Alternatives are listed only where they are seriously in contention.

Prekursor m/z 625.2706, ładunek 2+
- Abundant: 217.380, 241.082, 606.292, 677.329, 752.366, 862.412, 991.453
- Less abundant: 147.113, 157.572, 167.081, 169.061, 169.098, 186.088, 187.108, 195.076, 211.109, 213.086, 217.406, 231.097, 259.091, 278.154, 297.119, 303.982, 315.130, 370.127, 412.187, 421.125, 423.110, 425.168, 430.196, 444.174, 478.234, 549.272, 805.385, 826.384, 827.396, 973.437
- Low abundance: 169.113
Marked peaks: 147.11 y1 +K, 278.15 y2 +M, 478.23 y4 +AE, 549.27 y5 +A, 606.29 y6 +G, 677.33 y7 +A, 805.39 y8 +Q, 862.41 y9 +G, 991.45 y10 +E, 259.09 b2 +EE, 973.44 y10-H2O, 241.08 b2-H2O, 370.13 b3-H2O, 231.10 a2, 186.09 int(GQ), 297.12 int(EGQ-H2O), 315.13 int(EGQ), 444.17 int(EEGQ)
Candidate: EEEGQAGAAEMK
Probability: 0.99
Alternatives: none found
Intensity explained: 63%
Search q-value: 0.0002
Protein match: CDK5 regulatory subunit associated protein 3 (CDK5RAP3, Q0VCV3)
Protein positions: 147-158
Protein's organism: Bos taurus
Order not shown by the fragments: A9-E10

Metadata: The sample was obtained from Bos taurus. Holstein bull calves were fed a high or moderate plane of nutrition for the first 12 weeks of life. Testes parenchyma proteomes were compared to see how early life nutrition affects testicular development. Sample conditions: material: testes parenchyma. Proteolysis was carried out with trypsin. The peptide ions were fragmented by HCD; the mass spectrometer was Q Exactive.